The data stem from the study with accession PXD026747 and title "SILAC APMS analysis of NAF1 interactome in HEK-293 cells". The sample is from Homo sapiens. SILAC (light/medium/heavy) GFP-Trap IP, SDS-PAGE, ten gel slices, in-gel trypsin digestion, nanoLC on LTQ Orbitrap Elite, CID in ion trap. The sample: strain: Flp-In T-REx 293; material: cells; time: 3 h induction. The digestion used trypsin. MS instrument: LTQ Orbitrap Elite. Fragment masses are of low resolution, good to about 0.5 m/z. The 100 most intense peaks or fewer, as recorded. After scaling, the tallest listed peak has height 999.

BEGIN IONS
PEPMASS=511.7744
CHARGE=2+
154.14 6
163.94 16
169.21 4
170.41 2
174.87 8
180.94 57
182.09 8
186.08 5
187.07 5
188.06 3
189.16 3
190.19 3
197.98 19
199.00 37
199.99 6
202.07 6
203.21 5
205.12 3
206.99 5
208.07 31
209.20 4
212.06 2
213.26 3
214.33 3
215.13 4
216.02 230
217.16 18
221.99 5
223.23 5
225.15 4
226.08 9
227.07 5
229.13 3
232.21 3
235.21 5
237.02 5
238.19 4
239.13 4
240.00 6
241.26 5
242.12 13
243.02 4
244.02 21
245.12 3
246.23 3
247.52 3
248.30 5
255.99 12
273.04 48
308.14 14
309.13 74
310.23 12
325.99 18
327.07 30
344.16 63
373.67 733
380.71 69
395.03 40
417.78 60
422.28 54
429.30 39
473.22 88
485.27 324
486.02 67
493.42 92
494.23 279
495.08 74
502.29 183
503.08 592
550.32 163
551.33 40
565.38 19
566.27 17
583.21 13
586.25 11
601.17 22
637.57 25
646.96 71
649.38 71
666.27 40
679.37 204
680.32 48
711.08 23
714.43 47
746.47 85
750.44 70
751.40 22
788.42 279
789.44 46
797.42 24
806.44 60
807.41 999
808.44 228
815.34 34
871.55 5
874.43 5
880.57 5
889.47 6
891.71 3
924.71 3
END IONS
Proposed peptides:
1) SQGAEGALTGK(+4) (secure, 99%)
Modified residues: a SILAC label on K11
Formula: C41H67[2H]4N13O17
Precursor error: +0.1 ppm
Explained intensity: 52%
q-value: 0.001
Source protein: Nuclease EXOG, mitochondrial (EXOG, Q9Y2C4)
Species: Homo sapiens
Observed mass: 1021.534 Da
Peak assignments:
y2 +GK(+4)	208.07
y3 +T	309.13
y4 +L	422.28
y5 +A	493.42
y6 +G	550.32
y7 +E	679.37
y8 +A	750.44
y9 +G	807.41
b2 +SQ	216.02
b3 +G	273.04
b4 +A	344.16
b5 +E	473.22
b7 +GA	601.17
b8 +L	714.43
b9 +T	815.34
b2-NH3	199.00
b4-NH3	327.07
b9-H2O	797.42
precursor-H2O(2+)	503.08
y6 iso1	551.33
y7 iso1	680.32
y8 iso1	751.40
y9 iso1	808.44